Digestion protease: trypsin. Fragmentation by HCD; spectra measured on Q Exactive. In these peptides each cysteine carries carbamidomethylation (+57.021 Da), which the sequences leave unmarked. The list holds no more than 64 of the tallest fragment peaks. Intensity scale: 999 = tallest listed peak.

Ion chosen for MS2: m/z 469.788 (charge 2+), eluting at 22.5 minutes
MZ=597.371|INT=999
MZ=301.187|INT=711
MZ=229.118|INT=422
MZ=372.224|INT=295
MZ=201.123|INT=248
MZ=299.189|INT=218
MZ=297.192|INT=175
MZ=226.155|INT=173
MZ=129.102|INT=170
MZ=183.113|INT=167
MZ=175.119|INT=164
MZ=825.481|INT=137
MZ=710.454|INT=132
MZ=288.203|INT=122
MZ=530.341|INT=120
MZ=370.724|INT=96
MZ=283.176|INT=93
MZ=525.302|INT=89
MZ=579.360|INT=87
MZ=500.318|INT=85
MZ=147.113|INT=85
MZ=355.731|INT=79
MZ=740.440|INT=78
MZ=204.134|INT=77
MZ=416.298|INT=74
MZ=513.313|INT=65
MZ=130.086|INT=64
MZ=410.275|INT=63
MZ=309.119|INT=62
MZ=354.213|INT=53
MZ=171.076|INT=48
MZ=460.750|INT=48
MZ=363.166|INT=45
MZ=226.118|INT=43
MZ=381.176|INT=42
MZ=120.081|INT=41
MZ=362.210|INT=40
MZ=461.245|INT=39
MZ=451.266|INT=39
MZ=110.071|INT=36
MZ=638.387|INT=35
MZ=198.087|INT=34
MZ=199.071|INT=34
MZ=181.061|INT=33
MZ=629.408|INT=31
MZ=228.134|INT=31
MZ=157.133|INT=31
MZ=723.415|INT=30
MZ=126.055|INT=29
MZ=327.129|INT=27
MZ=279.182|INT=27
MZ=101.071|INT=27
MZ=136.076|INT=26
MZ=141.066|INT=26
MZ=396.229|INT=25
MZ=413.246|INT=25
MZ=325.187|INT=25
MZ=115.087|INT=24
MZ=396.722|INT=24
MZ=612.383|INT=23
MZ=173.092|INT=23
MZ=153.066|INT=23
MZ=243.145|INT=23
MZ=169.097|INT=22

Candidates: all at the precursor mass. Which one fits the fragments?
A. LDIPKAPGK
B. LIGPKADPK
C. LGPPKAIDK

Option A, LDIPKAPGK. The counts of b and y ions that match are 13 for A, 3 for B and 3 for C.

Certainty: confident
Assigned peaks: 147.113 (y1); 204.134 (y2); 301.187 (y3); 372.224 (y4); 500.318 (y5); 597.371 (y6); 299.189 (y6²⁺); 710.454 (y7); 355.731 (y7²⁺); 825.481 (y8); 413.246 (y8²⁺); 229.118 (b2); 638.387 (b6); 129.102 (y1-H2O); 130.086 (y1-NH3); 283.176 (y3-H2O); 354.213 (y4-H2O); 201.123 (a2); 169.097 (int(AP)); 226.118 (int(APG)); 226.155 (int(PK)); 297.192 (int(PKA)); 410.275 (int(IPKA)); 451.266 (int(PKAPG))